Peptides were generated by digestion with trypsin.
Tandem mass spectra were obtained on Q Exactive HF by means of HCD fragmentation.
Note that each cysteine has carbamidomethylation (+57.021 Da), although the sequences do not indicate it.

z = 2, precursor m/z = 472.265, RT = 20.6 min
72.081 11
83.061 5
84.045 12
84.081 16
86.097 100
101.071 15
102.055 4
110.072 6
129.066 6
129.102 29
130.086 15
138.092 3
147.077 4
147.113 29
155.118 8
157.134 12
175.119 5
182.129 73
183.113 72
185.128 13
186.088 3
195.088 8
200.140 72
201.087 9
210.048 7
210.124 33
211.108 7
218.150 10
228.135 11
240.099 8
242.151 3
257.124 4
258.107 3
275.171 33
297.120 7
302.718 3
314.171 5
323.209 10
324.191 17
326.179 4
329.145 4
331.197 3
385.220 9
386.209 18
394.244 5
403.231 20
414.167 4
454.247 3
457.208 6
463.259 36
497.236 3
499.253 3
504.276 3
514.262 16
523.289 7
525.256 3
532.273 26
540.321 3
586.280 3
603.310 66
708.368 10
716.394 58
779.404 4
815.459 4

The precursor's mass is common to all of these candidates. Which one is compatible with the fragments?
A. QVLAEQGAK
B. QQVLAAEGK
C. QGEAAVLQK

A, sequence QVLAEQGAK. Totals of matched b and y ions: 9 for A, 4 for B and 5 for C.

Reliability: confident, 99%
Peak annotations: V immonium at 72.081 | E-H2O immonium at 84.045 | K-NH3 immonium at 84.081 | L/I immonium at 86.097 | a1 at 101.071 | E immonium at 102.055 | internal-GA at 129.066 | y1-H2O at 129.102 | y1-NH3 at 130.086 | y1 at 147.113 | internal-LA-CO at 157.134 | internal-LA at 185.128 | internal-QG at 186.088 | a2 at 200.140 | internal-AE at 201.087 | b2-H2O at 210.124 | b2-NH3 at 211.108 | y2 at 218.150 | b2 at 228.135 | internal-EQ-H2O at 240.099 | internal-QGA at 257.124 | internal-EQ at 258.107 | y3 at 275.171 | internal-LAE at 314.171 | b3-H2O at 323.209 | b3-NH3 at 324.191 | internal-AEQ at 329.145 | y4-H2O at 385.220 | b4-H2O at 394.244 | y4 at 403.231 | p-H2O^2 at 463.259 | y5-H2O at 514.262 | b5-H2O at 523.289 | y5 at 532.273 | y6-NH3 at 586.280 | y6 at 603.310 | b7-H2O at 708.368 | y7 at 716.394 | b8-H2O at 779.404 | y8 at 815.459